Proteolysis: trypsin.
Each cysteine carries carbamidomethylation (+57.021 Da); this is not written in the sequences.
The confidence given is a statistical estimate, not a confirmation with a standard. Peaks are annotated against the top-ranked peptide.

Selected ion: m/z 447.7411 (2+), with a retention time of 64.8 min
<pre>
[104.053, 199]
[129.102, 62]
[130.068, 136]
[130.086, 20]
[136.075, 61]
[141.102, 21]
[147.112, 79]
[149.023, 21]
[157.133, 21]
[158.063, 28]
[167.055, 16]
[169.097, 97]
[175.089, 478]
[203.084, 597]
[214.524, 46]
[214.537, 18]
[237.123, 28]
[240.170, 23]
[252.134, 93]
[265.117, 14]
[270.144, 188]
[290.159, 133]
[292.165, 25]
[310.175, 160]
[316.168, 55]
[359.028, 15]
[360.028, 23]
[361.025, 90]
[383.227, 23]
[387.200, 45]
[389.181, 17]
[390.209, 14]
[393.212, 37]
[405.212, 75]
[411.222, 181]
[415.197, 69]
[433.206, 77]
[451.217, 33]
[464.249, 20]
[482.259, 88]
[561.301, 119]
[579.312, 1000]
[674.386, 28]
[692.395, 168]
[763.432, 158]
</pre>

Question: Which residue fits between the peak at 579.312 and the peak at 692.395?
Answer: Delta = 113.083; match: leucine or isoleucine (L/I) (residue mass 113.084).

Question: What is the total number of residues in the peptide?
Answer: Length: 8 residues.

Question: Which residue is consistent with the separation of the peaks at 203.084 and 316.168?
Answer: The residue matching the gap of 113.084 is leucine or isoleucine (L/I), residue mass 113.084.

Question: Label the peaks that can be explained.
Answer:
* 147.112 = y1 +K
* 310.175 = y2 +Y
* 411.222 = y3 +T
* 482.259 = y4 +A
* 579.312 = y5 +P
* 290.159 = y5 2+
* 692.395 = y6 +I
* 763.432 = y7 +A
* 203.084 = b2 +MA
* 316.168 = b3 +I
* 129.102 = y1-H2O
* 130.086 = y1-NH3
* 292.165 = y2-H2O
* 393.212 = y3-H2O
* 464.249 = y4-H2O
* 561.301 = y5-H2O
* 674.386 = y6-H2O
* 175.089 = a2
* 141.102 = PA-CO internal
* 169.097 = PA internal
* 237.123 = TY-CO internal
* 252.134 = PAT-H2O internal
* 265.117 = TY internal
* 270.144 = PAT internal
* 383.227 = IPAT internal
* 433.206 = PATY internal
* 104.053 = imm. M
* 136.075 = imm. Y

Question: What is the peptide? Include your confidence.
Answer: MAIPATYK
Confidence in the match: very strong

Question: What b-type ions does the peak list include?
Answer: b2 and b3.

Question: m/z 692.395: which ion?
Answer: Peak m/z 692.395 -> y6: the last 6 residues (IPATYK), charge 1+.

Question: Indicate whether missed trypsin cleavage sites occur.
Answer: Missed cleavages: none.